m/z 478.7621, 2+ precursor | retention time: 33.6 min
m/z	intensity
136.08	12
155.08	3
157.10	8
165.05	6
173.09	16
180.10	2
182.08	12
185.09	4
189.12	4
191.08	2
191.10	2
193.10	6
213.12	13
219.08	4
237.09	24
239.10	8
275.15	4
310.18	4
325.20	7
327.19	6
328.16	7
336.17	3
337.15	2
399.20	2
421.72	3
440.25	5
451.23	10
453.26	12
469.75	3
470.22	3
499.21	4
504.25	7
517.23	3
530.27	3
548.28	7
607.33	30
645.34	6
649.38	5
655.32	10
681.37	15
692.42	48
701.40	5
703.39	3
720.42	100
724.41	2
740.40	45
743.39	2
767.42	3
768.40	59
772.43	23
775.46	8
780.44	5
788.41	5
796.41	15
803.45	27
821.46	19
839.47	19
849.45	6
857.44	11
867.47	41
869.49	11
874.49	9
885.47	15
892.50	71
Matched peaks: a2 = 157.10, b2 = 185.09, y2 = 189.12, b6(2+) = 328.16, b6 = 655.32, PADRQL internal = 681.37, y6 = 701.40, a7 = 740.40, b7 = 768.40, y7 = 772.43, b8-18 = 849.45, b8 = 867.47, y8 = 869.49
ID: SPADRQLVA (0.99)
Mods: none; Formula: C40H69N13O14; Error: +1.0 ppm; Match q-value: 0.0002; Residues the ladder does not order: D4-Q6
Likely co-fragmented peptide: APRQPGLM[+15.9949]A (2+, m/z 478.75): y2 = 237.09, b3 = 325.20, b4 = 453.26, y5 = 504.25, b6 = 607.33, b7 = 720.42, y7 = 788.41, y8 = 885.47

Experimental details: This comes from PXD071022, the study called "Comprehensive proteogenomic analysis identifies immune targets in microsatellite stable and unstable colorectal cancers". Sample from Homo sapiens. Sample details: material: primary tumor tissue (large intestine); clinical group: mucinous adenocarcinoma; extract: HLA class I peptides (W6/32 immunoprecipitation). The peptides were analyzed without enzymatic digestion. MS/MS acquired on Orbitrap Ascend.